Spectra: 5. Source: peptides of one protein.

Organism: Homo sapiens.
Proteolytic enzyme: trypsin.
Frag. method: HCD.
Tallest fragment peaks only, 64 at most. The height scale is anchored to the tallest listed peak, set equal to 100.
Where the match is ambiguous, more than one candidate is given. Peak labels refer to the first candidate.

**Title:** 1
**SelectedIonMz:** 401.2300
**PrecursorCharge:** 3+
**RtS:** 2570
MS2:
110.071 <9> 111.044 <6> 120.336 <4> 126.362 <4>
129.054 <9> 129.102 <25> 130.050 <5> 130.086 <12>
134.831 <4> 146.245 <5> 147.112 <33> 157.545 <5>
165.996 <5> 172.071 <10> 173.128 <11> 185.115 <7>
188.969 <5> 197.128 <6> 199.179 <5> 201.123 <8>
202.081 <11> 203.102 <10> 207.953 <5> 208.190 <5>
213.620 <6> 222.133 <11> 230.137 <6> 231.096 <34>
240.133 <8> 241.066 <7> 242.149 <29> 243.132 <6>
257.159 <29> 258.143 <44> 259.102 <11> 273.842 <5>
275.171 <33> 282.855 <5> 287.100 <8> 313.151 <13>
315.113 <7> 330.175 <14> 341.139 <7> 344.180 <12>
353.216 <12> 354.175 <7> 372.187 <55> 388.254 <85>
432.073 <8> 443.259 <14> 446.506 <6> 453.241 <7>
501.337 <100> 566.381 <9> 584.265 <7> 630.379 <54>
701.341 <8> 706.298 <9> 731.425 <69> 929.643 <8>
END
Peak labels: 147.112 (y1); 275.171 (y2); 388.254 (y3); 501.337 (y4); 630.379 (y5); 731.425 (y6); 201.123 (b2); 372.187 (b4); 701.341 (b7); 129.102 (y1-H2O); 130.086 (y1-NH3); 257.159 (y2-H2O); 258.143 (y2-NH3); 354.175 (b4-H2O); 453.241 (b5-H2O); 173.128 (a2); 172.071 (int NG); 202.081 (int SN); 203.102 (int TE-CO); 231.096 (int TE); 242.149 (int LQ); 243.132 (int EI); 259.102 (int SNG); 344.180 (int TEI)
Best candidate: LSNGVTEILQK - 99%

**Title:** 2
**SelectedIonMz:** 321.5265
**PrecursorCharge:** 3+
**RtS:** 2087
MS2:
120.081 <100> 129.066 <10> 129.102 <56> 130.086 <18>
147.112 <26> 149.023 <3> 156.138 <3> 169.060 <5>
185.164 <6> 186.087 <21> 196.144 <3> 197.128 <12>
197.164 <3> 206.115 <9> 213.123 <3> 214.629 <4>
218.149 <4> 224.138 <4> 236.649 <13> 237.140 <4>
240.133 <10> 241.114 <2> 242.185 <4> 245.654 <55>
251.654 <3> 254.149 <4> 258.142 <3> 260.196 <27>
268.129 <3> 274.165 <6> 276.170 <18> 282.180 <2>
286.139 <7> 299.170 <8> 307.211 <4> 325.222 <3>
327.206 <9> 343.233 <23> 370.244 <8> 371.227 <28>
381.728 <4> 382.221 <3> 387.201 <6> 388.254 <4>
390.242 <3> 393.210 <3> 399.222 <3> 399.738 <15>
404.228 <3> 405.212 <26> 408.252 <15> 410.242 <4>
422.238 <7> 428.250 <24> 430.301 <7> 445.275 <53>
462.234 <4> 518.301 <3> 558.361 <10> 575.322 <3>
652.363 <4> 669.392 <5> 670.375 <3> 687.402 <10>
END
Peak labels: 147.112 (y1); 260.196 (y2); 388.254 (y3); 445.275 (y4); 558.361 (y5); 687.402 (y6); 408.252 (y7 2+); 276.170 (b2); 405.212 (b3); 518.301 (b4); 575.322 (b5); 129.102 (y1-H2O); 130.086 (y1-NH3); 242.185 (y2-H2O); 370.244 (y3-H2O); 371.227 (y3-NH3); 428.250 (y4-NH3); 214.629 (y4-NH3 2+); 669.392 (y6-H2O); 670.375 (y6-NH3); 399.738 (y7-NH3 2+); 387.201 (b3-H2O); 186.087 (int GQ); 240.133 (int KE-H2O); 258.142 (int KE); 299.170 (int IGQ); 120.081 (imm F)
Best candidate: FKEIGQLK - 99%

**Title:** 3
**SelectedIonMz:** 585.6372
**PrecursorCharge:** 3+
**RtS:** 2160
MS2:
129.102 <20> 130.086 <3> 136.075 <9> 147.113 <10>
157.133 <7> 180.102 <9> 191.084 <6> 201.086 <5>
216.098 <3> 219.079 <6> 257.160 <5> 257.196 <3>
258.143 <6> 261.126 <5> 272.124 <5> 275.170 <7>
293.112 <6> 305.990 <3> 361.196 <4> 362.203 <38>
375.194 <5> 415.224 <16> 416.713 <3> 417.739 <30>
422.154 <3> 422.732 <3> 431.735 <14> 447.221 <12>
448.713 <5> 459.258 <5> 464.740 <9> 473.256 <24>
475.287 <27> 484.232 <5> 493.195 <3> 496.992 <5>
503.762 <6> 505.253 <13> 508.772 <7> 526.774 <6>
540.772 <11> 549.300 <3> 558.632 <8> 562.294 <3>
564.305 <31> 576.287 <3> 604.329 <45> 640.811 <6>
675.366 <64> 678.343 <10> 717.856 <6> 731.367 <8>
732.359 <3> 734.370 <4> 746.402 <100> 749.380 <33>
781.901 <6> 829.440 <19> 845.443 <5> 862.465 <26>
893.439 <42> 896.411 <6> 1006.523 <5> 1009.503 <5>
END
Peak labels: 147.113 (y1); 275.170 (y2); 362.203 (y3); 475.287 (y4); 604.329 (y5); 675.366 (y6); 746.402 (y7); 893.439 (y8); 447.221 (y8 2+); 1006.523 (y9); 503.762 (y9 2+); 257.196 (b2); 129.102 (b2 2+); 549.300 (b4); 678.343 (b5); 749.380 (b6); 375.194 (b6 2+); 862.465 (b7); 431.735 (b7 2+); 1009.503 (b8); 505.253 (b8 2+); 540.772 (b9 2+); 576.287 (b10 2+); 640.811 (b11 2+); 130.086 (y1-NH3); 257.160 (y2-H2O); 258.143 (y2-NH3); 829.440 (y8-CH4SO); 415.224 (y8-CH4SO 2+); 731.367 (b6-H2O); 732.359 (b6-NH3); 845.443 (b7-NH3); 422.732 (b7-H2O 2+); 564.305 (precursor-CH4SO 3+); 191.084 (int M[Oxidation]A-CO); 201.086 (int EA); 216.098 (int SQ); 219.079 (int M[Oxidation]A); 261.126 (int LM[Oxidation]); 272.124 (int AAE); 293.112 (int YE); 422.154 (int YEE); 493.195 (int YEEA); 136.075 (imm Y)
Best candidate: KKYEEALM[Oxidation]AAEISQK - 99%

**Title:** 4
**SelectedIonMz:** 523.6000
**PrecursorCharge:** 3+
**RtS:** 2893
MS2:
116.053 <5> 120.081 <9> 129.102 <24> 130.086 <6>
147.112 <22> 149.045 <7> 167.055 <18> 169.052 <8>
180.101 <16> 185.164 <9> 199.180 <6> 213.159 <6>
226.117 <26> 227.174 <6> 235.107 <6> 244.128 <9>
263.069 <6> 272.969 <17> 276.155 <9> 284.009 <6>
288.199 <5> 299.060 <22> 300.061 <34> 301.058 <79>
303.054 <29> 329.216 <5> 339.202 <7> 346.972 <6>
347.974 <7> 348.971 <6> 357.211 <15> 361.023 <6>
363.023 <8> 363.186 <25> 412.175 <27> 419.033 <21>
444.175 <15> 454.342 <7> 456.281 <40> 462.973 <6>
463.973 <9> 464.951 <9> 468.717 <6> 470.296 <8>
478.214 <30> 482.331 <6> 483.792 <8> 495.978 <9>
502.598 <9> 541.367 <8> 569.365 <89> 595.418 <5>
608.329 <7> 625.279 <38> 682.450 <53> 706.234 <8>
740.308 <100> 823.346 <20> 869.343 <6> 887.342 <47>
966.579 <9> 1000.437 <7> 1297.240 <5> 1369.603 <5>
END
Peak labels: 147.112 (y1); 276.155 (y2); 363.186 (y3); 478.214 (y4); 625.279 (y5); 740.308 (y6); 887.342 (y7); 444.175 (y7 2+); 1000.437 (y8); 244.128 (b2); 357.211 (b3); 456.281 (b4); 569.365 (b5); 682.450 (b6); 129.102 (y1-H2O); 130.086 (y1-NH3); 823.346 (y7-CH4SO); 412.175 (y7-CH4SO 2+); 226.117 (b2-H2O); 339.202 (b3-H2O); 329.216 (a3); 541.367 (a5); 185.164 (int IV-CO); 199.180 (int LL-CO); 213.159 (int IV); 227.174 (int LL); 263.069 (int M[Oxidation]D); 120.081 (imm F)
Best candidate: DKIVLLM[Oxidation]DFDSEK - 99%

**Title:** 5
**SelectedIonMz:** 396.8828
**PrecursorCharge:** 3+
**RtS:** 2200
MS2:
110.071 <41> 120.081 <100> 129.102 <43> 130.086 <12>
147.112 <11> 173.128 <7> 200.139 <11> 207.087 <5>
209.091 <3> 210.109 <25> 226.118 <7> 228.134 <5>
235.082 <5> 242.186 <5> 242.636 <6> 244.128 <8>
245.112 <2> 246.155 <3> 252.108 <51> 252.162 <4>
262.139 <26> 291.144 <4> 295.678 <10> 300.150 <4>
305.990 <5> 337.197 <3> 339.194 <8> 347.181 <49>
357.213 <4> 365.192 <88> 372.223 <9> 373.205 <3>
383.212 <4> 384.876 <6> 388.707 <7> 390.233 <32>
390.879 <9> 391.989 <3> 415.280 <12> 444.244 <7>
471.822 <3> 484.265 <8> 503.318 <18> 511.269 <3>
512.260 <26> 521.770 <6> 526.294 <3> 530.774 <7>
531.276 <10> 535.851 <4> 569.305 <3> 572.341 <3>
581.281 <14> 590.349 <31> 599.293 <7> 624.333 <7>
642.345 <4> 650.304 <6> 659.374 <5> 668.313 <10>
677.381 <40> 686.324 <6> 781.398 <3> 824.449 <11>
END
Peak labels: 147.112 (y1); 262.139 (y2); 390.233 (y3); 503.318 (y4); 252.162 (y4 2+); 590.349 (y5); 295.678 (y5 2+); 677.381 (y6); 339.194 (y6 2+); 824.449 (y7); 526.294 (y9 2+); 252.108 (b2); 365.192 (b3); 512.260 (b4); 599.293 (b5); 300.150 (b5 2+); 686.324 (b6); 521.770 (b9 2+); 129.102 (y1-H2O); 130.086 (y1-NH3); 244.128 (y2-H2O); 245.112 (y2-NH3); 372.223 (y3-H2O); 373.205 (y3-NH3); 572.341 (y5-H2O); 659.374 (y6-H2O); 235.082 (b2-NH3); 347.181 (b3-H2O); 581.281 (b5-H2O); 291.144 (b5-H2O 2+); 668.313 (b6-H2O); 781.398 (b7-H2O); 337.197 (a3); 484.265 (a4); 390.879 (precursor-H2O 3+); 200.139 (int NL-CO); 228.134 (int NL); 242.186 (int IK); 357.213 (int IKD); 444.244 (int SIKD); 110.071 (imm H); 120.081 (imm F)
Best candidate: HNLFSSIKDK - 99%

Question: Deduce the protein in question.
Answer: Vacuolar protein sorting-associated protein 41 homolog (VPS41, P49754).

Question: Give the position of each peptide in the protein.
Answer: LSNGVTEILQK (35-45), KKYEEALMAAEISQK (373-387), FKEIGQLK (436-443), HNLFSSIKDK (546-555), DKIVLLMDFDSEK (554-566).

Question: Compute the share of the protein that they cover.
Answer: They cover 6% of the protein, 55 of its 854 residues.